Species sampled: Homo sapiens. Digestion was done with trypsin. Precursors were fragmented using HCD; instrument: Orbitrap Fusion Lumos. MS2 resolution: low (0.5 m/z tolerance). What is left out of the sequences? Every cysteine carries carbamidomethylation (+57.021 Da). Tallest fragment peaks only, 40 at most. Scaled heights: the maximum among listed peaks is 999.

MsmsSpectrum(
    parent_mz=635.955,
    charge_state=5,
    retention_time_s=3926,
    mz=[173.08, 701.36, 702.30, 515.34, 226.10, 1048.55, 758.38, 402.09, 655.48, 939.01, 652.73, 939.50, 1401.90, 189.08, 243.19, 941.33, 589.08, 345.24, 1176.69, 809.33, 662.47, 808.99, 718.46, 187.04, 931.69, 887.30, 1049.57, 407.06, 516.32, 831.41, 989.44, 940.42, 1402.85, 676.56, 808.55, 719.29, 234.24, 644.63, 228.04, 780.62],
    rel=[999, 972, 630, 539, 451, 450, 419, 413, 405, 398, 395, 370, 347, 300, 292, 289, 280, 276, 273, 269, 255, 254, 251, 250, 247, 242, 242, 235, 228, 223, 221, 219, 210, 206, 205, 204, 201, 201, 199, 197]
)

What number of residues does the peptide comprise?
A total of 29 residues.

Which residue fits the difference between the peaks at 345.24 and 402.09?
The distance between the peaks is 56.85, which fits the residue mass of glycine (G), 57.02.

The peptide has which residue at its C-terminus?
R (arginine).

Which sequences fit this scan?
#1 TASTDLKQLNQVNFTLPKKEGLSFLGGLR | 99%

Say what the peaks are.
173.08 b2+ | 701.36 y13++ | 515.34 y5+ | 1048.55 y10+ | 758.38 y14++ | 402.09 y4+ | 939.01 y17++ | 1401.90 y13+ | 589.08 y11++ | 345.24 y3+ | 1176.69 y11+ | 662.47 y6+ | 1049.57 y10+ 13C | 516.32 y5+ 13C | 831.41 b15++ | 1402.85 y13+ 13C | 808.55 y15++